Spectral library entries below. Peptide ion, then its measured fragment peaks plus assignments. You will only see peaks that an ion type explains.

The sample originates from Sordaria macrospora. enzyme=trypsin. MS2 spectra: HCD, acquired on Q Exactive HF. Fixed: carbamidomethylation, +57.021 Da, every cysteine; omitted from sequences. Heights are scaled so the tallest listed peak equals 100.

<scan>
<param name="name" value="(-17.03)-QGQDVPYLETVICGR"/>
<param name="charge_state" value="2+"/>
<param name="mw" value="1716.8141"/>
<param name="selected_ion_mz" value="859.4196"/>
<mz>233.129 261.124 297.119 392.171 412.146 705.368 834.407 947.494 1207.615</mz>
<relInt>6.3 7.7 51.9 6.0 71.1 6.1 4.6 5.3 100.0</relInt>
<label>"internal PY-CO" "internal PY" "b3" "y3" "b4" "y6" "y7" "y8" "y10"</label>
</scan>
ID confidence: near certain, 99%